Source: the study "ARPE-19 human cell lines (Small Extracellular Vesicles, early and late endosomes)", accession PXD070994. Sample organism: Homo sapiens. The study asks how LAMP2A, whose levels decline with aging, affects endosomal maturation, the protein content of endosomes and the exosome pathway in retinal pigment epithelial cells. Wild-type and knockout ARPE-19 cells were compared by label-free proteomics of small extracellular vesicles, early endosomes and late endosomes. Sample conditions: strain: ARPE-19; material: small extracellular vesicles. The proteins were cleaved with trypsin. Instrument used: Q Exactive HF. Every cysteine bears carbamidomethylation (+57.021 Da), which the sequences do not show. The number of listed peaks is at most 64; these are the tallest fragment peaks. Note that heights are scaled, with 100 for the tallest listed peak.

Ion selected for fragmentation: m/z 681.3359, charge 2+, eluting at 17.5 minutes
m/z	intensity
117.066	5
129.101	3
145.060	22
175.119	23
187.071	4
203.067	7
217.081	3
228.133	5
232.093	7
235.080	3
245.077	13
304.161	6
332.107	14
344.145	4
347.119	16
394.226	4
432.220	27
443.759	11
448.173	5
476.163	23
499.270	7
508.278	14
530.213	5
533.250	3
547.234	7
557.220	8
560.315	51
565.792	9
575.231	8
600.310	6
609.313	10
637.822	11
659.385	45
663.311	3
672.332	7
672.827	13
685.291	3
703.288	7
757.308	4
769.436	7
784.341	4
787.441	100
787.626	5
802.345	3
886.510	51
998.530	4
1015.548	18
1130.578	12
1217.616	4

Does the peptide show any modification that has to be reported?
No, there is none to report.

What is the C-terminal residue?
Arginine, symbol R.

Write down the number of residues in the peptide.
Residue count: 12.

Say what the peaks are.
ion	m/z
y1 +R	175.119
y2 +E	304.161
y3 +Q	432.220
y4 +K	560.315
y5 +V	659.385
y6 +Q	787.441
y6^2	394.226
y7 +V	886.510
y7^2	443.759
y8 +E	1015.548
y8^2	508.278
y9 +D	1130.578
y9^2	565.792
y10 +S	1217.616
y10^2	609.313
y11^2 +G	637.822
b2 +SG	145.060
b3 +S	232.093
b4 +D	347.119
b5 +E	476.163
b6 +V	575.231
b7 +Q	703.288
y6-H2O	769.436
y8-NH3	998.530
y8-H2O^2	499.270
y10-H2O^2	600.310
b6-H2O	557.220
b8-H2O	784.341
a2	117.066
a6	547.234
precursor-H2O^2	672.332
precursor-NH3^2	672.827
int(SD)	203.067
int(DE-CO)	217.081
int(VQ)	228.133
int(DE)	245.077
int(SDE)	332.107
int(DEV)	344.145

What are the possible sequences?
SGSDEVQVKQER - almost certain

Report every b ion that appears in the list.
b2, b3, b4, b5, b6 and b7.

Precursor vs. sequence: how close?
Using the theoretical m/z of 681.3364, one obtains an error of -0.8 ppm.

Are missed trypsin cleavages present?
1; cleavage was missed after K9.

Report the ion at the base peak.
The peak at m/z 787.441 comes from y6, that is, the last 6 residues (QVKQER), charge 1+.